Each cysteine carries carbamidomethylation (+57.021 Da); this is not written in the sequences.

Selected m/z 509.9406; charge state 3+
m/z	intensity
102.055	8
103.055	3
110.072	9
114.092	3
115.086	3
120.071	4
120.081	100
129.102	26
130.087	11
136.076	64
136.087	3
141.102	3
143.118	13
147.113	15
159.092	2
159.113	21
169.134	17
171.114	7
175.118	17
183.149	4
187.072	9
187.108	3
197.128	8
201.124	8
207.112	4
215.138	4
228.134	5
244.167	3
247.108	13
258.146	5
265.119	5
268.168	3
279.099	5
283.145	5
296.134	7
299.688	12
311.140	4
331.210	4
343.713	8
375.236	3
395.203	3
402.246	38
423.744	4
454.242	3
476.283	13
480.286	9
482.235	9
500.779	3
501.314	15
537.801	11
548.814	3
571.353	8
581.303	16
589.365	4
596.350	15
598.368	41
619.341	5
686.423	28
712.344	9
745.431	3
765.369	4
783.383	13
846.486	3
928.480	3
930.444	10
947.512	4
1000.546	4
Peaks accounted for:
imm H	110.07
imm F	120.08
VA-28 internal	143.12
a2	159.11
PV-28 internal	169.13
VA internal	171.11
y1	175.12
b2	187.11
PV internal	197.13
AVG internal	228.13
VSA internal	258.15
PVA internal	268.17
SAH internal	296.13
y6(2+)	299.69
y3	331.21
VSAH internal	395.20
y4	402.25
a5	454.24
b5	482.24
y5	501.31
b6	581.30
y6	598.37
b7	712.34
y7	745.43
b8-18	765.37
b8	783.38
b9	930.44
y9	947.51
Matches:
1) SVSAHVMAFPVAVGR, 99%
PTMs: none | Formula: C68H110N20O18S | Theoretical neutral mass: 1526.8028 Da | Matched intensity: 54% | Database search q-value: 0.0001

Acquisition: The protease used was trypsin. Recorded on Q Exactive.